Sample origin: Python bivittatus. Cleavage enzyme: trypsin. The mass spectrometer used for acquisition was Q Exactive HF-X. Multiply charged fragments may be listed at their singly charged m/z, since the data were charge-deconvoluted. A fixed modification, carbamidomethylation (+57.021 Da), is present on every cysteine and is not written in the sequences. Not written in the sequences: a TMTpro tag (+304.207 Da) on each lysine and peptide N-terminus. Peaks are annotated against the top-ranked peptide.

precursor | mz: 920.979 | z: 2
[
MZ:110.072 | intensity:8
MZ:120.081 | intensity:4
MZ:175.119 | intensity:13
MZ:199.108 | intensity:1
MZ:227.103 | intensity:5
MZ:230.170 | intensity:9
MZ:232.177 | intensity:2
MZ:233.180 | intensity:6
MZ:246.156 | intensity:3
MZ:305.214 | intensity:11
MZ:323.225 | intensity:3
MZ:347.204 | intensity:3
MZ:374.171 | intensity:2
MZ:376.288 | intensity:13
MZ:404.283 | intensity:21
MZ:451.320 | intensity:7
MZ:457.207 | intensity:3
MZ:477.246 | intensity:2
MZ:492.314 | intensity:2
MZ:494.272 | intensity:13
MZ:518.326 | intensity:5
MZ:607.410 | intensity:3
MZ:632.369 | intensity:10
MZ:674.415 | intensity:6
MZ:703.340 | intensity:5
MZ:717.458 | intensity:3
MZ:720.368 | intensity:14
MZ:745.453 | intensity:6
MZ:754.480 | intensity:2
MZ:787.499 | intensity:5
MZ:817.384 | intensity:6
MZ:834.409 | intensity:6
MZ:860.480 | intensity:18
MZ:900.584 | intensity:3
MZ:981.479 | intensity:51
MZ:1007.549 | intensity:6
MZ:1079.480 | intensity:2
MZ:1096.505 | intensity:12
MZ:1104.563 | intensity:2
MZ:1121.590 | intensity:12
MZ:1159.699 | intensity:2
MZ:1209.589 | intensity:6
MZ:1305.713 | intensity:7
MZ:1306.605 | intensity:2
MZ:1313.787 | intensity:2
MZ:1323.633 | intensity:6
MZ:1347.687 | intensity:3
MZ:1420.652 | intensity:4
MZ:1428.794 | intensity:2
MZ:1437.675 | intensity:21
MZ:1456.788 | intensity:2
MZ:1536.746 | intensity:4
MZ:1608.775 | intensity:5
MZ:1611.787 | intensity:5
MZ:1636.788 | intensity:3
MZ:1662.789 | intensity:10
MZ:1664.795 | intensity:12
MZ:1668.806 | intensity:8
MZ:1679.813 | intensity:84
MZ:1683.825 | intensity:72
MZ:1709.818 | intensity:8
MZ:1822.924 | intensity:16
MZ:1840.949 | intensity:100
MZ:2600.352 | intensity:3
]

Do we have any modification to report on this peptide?
Nope.

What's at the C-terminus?
Arginine, i.e. R.

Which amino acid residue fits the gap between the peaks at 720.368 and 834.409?
The two peaks differ by 114.041; this matches asparagine (N), residue mass 114.043.

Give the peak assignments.
175.12 y1; 246.16 y2; 347.20 y3; 494.27 y4; 720.37 y6; 834.41 y7; 981.48 y8; 1096.51 y9; 1209.59 y10; 1323.63 y11; 1437.68 y12; 404.28 b1; 518.33 b2; 632.37 b3; 745.45 b4; 860.48 b5; 1007.55 b6; 1121.59 b7; 1347.69 b9; 477.25 y4-NH3; 703.34 y6-NH3; 817.38 y7-NH3; 1079.48 y9-NH3; 1306.61 y11-NH3; 1420.65 y12-NH3; 1104.56 b7-NH3; 376.29 a1; 717.46 a4; 1840.95 p; 374.17 int(PEF); 457.21 int(NNID); 120.08 F immonium; 305.21 whole tag

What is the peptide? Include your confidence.
VNNIDFNPEFTAR, 99%

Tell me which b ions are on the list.
b1, b2, b3, b4, b5, b6, b7 and b9.

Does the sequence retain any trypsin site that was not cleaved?
Count: 0.

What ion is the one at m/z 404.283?
What appears at m/z 404.283 is b1, namely the first residue (V), charge 1+.

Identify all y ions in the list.
y1, y2, y3, y4, y6, y7, y8, y9, y10, y11 and y12.